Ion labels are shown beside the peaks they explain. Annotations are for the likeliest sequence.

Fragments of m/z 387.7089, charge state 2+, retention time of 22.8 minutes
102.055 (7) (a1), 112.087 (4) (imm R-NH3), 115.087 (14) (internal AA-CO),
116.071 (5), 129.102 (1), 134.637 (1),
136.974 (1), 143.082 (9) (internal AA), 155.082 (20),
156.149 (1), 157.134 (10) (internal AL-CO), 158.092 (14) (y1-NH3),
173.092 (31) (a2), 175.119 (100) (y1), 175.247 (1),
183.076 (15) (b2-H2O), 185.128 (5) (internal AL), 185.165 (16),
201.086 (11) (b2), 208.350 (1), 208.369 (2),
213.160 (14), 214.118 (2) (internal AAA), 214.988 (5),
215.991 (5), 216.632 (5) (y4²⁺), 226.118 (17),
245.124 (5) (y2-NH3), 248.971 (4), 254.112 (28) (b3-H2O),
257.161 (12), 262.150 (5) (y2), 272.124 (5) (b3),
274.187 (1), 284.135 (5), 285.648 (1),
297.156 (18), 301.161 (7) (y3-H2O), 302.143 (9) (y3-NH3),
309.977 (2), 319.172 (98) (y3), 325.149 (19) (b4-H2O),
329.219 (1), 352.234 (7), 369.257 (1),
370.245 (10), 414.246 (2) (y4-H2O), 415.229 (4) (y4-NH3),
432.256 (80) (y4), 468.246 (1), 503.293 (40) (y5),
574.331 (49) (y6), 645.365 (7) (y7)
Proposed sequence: EAAALGSR
Chance of being right: 99%
Close rivals: nothing close
Mods: none; Theoretical neutral mass: 773.4032 Da; Share of listed intensity explained: 79%; Bond coverage: 7 of 7; Source protein: V-type proton ATPase subunit G 1 (ATP6V1G1, O75348); Location: 59-66; Organism: Homo sapiens

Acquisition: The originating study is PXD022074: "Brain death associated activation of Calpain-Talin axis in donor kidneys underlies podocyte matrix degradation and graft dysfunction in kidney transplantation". The specimen is from Homo sapiens. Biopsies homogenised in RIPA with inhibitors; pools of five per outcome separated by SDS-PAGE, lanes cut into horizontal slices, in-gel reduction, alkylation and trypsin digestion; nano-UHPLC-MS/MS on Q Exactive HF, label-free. Recorded for this sample: run type: fraction series; material: kidney cortex biopsy, pooled; fraction: gel slice 22. Digestion enzyme: trypsin. Which instrument? Q Exactive HF.